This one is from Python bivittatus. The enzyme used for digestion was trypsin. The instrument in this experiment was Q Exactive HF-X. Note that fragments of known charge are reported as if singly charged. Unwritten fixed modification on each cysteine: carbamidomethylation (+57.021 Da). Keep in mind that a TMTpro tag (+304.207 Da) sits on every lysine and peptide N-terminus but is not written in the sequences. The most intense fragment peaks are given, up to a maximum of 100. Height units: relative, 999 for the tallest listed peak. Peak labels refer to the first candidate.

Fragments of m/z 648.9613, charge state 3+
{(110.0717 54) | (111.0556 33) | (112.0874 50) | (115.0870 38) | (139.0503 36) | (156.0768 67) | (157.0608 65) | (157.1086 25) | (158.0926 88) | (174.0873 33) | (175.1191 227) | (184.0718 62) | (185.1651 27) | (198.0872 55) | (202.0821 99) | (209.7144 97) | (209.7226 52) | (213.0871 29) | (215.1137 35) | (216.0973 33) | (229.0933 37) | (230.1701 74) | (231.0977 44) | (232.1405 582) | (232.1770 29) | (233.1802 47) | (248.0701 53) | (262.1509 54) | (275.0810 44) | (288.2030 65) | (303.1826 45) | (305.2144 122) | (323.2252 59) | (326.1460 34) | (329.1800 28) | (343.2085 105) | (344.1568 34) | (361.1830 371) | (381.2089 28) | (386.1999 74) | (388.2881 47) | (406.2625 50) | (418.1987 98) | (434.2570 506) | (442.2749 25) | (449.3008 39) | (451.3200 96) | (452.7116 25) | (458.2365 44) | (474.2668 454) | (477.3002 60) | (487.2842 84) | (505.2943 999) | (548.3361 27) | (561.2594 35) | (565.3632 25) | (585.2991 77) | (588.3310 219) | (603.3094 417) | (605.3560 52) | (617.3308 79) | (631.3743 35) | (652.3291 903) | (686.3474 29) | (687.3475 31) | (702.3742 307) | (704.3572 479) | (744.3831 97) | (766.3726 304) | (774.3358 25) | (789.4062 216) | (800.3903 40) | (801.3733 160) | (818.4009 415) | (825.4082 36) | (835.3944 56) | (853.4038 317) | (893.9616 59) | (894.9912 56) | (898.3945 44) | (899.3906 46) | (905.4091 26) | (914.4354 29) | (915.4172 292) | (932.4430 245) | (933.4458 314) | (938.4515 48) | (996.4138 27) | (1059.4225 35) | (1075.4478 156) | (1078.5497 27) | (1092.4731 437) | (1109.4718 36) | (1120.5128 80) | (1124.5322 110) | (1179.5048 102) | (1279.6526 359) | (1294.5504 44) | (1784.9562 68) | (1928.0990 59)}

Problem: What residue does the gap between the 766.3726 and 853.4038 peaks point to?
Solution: Delta = 87.0312; match: serine (S) (residue mass 87.0320).

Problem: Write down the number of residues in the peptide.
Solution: 14 residues in total.

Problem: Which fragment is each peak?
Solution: y1 +R (175.1191); y2 +G (232.1405); y3 +E (361.1830); y4 +I (474.2668); y5 +E (603.3094); y6 +T (704.3572); y7 +N (818.4009); y8 +N (932.4430); y9 +C (1092.4731); y10 +S (1179.5048); b1 +E (434.2570); b2 +A (505.2943); b3 +M(+15.99) (652.3291); b4 +N (766.3726); b5 +S (853.4038); y1-18 (157.1086); y1-17 (158.0926); y2-17 (215.1137); y3-17 (344.1568); y5-18 (585.2991); y6-18 (686.3474); y7-18 (800.3903); y7-17 (801.3733); y8-18 (914.4354); y8-17 (915.4172); y9-17 (1075.4478); b2-18 (487.2842); b3-64 (588.3310); b4-64 (702.3742); b5-64 (789.4062); b5-18 (835.3944); b6-17 (996.4138); b7-18 (1109.4718); a1 (406.2625); a2 (477.3002); a5 (825.4082); int. NS-28 (174.0873); int. NS-18 (184.0718); int. NT-18 (198.0872); int. NS (202.0821); int. TE-18 (213.0871); int. NT (216.0973); int. NN (229.0933); int. TE (231.0977); int. SC (248.0701); int. CN (275.0810); imm(R-17) (112.0874); cleaved tag (305.2144)

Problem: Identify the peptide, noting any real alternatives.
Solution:
* EAM(+15.99)NSCNNTEIEGR - 99%

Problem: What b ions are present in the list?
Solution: b1, b2, b3, b4 and b5.

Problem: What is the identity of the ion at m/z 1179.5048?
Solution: m/z 1179.5048 corresponds to y10, i.e. the last 10 residues (SCNNTEIEGR), charge 1+.

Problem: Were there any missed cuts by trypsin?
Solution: It has none.

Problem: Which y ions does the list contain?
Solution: y1, y2, y3, y4, y5, y6, y7, y8, y9 and y10.